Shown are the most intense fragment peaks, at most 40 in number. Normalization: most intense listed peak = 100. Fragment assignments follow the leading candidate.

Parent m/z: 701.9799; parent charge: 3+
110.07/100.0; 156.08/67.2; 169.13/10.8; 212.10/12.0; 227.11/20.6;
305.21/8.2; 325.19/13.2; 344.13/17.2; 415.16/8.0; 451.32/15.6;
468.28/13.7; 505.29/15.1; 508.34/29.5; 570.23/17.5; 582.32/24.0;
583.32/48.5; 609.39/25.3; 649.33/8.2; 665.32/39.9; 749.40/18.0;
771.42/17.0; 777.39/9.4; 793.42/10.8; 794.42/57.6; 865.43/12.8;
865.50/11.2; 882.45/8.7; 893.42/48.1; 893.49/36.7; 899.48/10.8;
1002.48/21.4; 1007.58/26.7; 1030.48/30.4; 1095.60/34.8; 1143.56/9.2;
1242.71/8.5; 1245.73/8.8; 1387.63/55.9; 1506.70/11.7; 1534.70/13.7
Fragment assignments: 110.07 imm(H), 156.08 y1, 227.11 y2, 305.21 whole tag, 344.13 internal PMD, 415.16 internal PMDA, 505.29 b2, 570.23 y5, 665.32 b3, 865.43 a5, 893.42 b5, 1002.48 a6, 1030.48 b6, 1143.56 b7, 1387.63 b9, 1506.70 a10, 1534.70 b10
Rank 1: [TMTpro]-AEC[Carbamidomethyl]PMHLEDFPMDAH (confidence 99%)
Modified residues: a TMTpro tag on the N-terminus and carbamidomethylation on C3
Calculated monoisotopic mass: 2102.9185 Da
Precursor error: -0.3 ppm
Bond coverage: 9 of 14
Observed mass: 2102.918 Da
Stretches of unproven order: A1-E2, P4-M5, E8-D9, P11-D13

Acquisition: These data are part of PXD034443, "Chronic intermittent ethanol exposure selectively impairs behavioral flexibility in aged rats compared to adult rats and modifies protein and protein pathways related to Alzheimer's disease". Source organism: Rattus norvegicus. Sample conditions: material: hippocampus; time: aged (70 weeks old at start); tmt mix: ethanol gavage and water gavage rats; fraction: 11. For digestion, trypsin was used. The mass spectrometer used for acquisition was Q Exactive HF.